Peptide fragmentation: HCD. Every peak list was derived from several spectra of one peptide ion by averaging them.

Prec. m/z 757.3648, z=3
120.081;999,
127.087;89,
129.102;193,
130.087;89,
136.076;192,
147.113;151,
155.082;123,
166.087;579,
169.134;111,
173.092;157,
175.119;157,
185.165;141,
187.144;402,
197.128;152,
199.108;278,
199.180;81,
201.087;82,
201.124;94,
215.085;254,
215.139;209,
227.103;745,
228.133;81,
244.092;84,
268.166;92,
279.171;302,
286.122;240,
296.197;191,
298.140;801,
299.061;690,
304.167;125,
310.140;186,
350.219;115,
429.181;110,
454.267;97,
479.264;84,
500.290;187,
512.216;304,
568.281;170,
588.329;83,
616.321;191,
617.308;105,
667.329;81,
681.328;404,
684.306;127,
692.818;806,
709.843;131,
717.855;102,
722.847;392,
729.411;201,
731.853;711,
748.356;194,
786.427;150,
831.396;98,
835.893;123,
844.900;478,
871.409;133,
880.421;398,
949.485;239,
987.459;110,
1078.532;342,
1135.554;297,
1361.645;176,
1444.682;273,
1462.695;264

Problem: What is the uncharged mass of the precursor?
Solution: Mass (neutral) 2269.073 Da, computed as (m/z − 1.00728) × 3.

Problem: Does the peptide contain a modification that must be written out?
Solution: No, none to report.

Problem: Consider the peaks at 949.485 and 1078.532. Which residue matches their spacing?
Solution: The gap equals 129.047 and corresponds to glutamate (E), which has a residue mass of 129.043.

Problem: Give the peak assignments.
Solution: y1 +F 166.09, y2 +L 279.17, b3 +VLH 350.22, b4 +E 479.26, b5 +H 616.32, b6 +L 729.41, b7 +G 786.43, b8 +Y 949.49, b9 +E 1078.53, b10 +G 1135.55, b10 2+ 568.28, b12 +PE 1361.65, b12 2+ 681.33, b13 +T 1462.70, b13 2+ 731.85, b15 2+ +PE 844.90, b16 2+ +A 880.42, b13-H2O 1444.68, b13-H2O 2+ 722.85, b15-H2O 2+ 835.89, b16-H2O 2+ 871.41, b18-H2O 2+ 987.46, a2 185.17, a5 588.33, int(GP-CO) 127.09, int(GP) 155.08, int(EA-CO) 173.09, int(TL-CO) 187.14, int(TL-H2O) 197.13, int(TP) 199.11, int(EA) 201.09, int(TL) 215.14, int(PE) 227.10, int(PEA) 298.14, int(PEAM) 429.18, immonium F 120.08, immonium Y 136.08

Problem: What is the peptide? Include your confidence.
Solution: VLHEHLGYEGPETPEAMTLF (99%)

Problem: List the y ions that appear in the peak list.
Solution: y1 and y2.

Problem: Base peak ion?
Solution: m/z 120.081 is due to immonium F, that is, the immonium ion of phenylalanine.

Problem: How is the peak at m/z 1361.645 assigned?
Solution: m/z 1361.645 is due to b12, that is, the first 12 residues (VLHEHLGYEGPE), charge 1+.